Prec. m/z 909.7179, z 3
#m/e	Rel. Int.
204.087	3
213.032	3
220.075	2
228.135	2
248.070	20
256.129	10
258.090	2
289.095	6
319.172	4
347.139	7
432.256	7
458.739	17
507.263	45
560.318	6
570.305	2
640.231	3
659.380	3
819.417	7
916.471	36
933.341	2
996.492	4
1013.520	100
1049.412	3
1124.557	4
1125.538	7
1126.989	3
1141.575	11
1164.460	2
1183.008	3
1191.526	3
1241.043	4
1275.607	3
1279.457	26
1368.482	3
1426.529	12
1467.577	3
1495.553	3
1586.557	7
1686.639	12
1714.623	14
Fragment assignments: {"319.172": "y(3) +GSR", "432.256": "y(4) +L", "560.318": "y(5) +Q", "659.380": "y(6) +V", "819.417": "y(7) +C[Carbamidomethyl]", "916.471": "y(8) +P", "458.739": "y(8)(2+)", "1013.520": "y(9) +P", "507.263": "y(9)(2+)", "1141.575": "y(10) +Q", "1126.989": "y(18)(2+)", "248.070": "b(2) +SC[Carbamidomethyl]", "347.139": "b(3) +V", "1049.412": "b(8)", "1164.460": "b(9) +D", "1279.457": "b(10) +D", "640.231": "b(10)(2+)", "1426.529": "b(11) +F", "1586.557": "b(12) +C[Carbamidomethyl]", "1714.623": "b(13) +Q", "996.492": "y(9)-NH3", "1124.557": "y(10)-NH3", "220.075": "a(2)", "1686.639": "a(13)", "228.135": "internal VQ", "258.090": "internal PC[Carbamidomethyl]", "289.095": "internal QC[Carbamidomethyl]"}
Peptide call: SC[Carbamidomethyl]VQC[Carbamidomethyl]EREDDFC[Carbamidomethyl]QPPC[Carbamidomethyl]VQLGSR 0.99
Formula: C108H171N35O40S4
Precursor error: +0.5 ppm
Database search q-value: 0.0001
Protein match: C3/C5 convertase (DPMN_149288, A0A9D4FB33)
Species: Dreissena polymorpha

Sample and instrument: The sample material stems from Dreissena polymorpha. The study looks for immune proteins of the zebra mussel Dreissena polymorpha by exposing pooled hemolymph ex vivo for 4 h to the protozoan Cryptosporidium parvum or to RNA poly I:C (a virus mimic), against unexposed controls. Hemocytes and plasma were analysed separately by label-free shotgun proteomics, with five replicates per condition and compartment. Proteins were digested with trypsin. Source instrument: Q Exactive HF.